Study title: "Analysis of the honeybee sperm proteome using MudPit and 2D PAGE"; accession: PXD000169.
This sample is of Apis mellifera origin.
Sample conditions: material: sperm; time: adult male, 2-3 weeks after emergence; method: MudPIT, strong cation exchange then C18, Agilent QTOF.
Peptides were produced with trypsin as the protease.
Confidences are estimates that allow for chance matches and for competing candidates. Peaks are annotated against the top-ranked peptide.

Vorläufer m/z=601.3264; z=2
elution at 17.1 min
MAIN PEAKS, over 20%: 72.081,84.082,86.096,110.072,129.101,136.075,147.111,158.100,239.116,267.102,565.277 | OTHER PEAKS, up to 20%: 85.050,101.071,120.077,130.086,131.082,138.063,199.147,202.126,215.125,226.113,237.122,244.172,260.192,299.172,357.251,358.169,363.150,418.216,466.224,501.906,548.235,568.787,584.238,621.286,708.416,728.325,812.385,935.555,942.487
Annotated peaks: 147.111 -> y1 +K | 260.192 -> y2 +L | 708.416 -> y6 | 935.555 -> y8 +NL | 267.102 -> b2 +HE | 565.277 -> b5 +NLA | 728.325 -> b6 +Y | 942.487 -> b8 +TL | 129.101 -> y1-H2O | 130.086 -> y1-NH3 | 363.150 -> b3-H2O | 548.235 -> b5-NH3 | 812.385 -> b7-NH3 | 239.116 -> a2 | 299.172 -> internal NLA | 84.082 -> K-NH3 immonium | 86.096 -> L/I immonium | 110.072 -> H immonium | 136.075 -> Y immonium
Potential peptides:
1) HENLAYTLLK 0.90
Mods: none | Chemical formula: C55H88N14O16 | Calculated monoisotopic mass: 1200.6503 Da | Precursor mass error: -10.0 ppm | Intensity explained: 66% | Cleavages seen: 6 of 9